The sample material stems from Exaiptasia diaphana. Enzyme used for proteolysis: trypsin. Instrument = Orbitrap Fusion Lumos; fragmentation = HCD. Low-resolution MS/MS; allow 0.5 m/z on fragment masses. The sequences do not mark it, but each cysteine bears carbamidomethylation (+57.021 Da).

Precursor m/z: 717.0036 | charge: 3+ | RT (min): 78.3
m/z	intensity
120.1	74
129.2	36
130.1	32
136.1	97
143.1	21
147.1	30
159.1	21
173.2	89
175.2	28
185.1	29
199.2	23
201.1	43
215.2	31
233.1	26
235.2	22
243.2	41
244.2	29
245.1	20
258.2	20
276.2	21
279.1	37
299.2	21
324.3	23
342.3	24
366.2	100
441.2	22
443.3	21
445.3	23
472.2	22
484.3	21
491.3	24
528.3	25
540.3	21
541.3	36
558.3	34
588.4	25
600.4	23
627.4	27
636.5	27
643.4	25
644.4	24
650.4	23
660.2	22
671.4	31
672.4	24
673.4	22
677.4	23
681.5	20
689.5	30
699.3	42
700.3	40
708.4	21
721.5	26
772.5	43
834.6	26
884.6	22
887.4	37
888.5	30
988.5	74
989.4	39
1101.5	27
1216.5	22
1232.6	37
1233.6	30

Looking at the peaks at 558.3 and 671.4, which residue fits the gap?
The observed gap, 113.1, agrees with the residue mass of leucine or isoleucine (L/I), 113.1.

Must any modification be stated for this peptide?
No, nothing to report.

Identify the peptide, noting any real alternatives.
DSNGAILVYDITDEDSFFK
Chance of being right: 99%

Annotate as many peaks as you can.
imm Y (136.1); y8+ (988.5); imm F (120.1); y6+ (772.5); y8+ iso1 (989.4); y7+ (887.4); y1-H2O+ (129.2); b6-NH3+ (541.3); b6+ (558.3); b7+ (671.4); b13++ (689.5); y1+ (147.1); b2-H2O+ (185.1); a2+ (175.2); y9+ (1101.5); y5+ or a7+ (643.4); y4+ (528.3); b5+ (445.3); y3+ (441.2); y10+ (1216.5); b3++ (159.1); y2-H2O+ (276.2); b6-H2O+ (540.3); b3-H2O+ (299.2); y11-H2O++ (681.5)

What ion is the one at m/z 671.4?
m/z 671.4 is b7+: the first 7 residues (DSNGAIL), charge 1+.

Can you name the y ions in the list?
y1, y3, y4, y6, y7, y8, y9 and y10.

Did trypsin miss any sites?
No missed sites.

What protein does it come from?
Ras-related protein Rab-21 (A0A913XE40), residues 81 to 99.